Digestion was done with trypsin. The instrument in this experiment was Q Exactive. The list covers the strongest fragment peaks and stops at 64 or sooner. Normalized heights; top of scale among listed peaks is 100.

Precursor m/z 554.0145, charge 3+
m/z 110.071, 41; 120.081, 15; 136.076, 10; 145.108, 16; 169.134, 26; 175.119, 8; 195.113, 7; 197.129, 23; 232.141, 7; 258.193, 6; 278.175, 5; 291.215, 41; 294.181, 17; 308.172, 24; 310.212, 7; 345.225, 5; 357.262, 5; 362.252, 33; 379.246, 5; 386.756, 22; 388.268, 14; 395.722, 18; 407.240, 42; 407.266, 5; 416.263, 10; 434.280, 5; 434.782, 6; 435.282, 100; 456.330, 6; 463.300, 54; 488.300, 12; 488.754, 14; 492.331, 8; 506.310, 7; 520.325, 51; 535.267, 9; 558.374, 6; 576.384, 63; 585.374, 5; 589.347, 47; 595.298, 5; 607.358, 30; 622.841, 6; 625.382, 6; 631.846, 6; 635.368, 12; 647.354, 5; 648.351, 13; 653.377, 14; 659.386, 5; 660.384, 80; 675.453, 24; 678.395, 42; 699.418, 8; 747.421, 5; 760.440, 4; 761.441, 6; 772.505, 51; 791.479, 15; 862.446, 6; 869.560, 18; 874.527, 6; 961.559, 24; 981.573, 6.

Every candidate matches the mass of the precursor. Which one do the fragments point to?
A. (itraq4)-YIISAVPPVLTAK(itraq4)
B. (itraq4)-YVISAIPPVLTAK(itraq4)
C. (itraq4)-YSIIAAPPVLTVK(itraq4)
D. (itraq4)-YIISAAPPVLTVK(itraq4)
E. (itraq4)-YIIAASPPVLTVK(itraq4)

The answer is B.

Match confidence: 99%
Assignments:
y7++	435.282
b5-H2O+	660.384
y4+	576.384
y3+	463.300
y6+	772.505
b3+	520.325
b4-H2O+	589.347
b5+	678.395
b2+	407.240
y1+	291.215
y2+	362.252
b4+	607.358
PV-CO internal	169.134
b1+	308.172
y5+	675.453
PV internal	197.129
y6++	386.756
y7+	869.560
PPV internal	294.181
intact tag	145.108
b6+	791.479
imm(Y)	136.076
a3+	492.331
PP internal	195.113
PVL internal	310.212
y4-H2O+	558.374
a2+	379.246
IPPV internal	407.266
y2-NH3+	345.225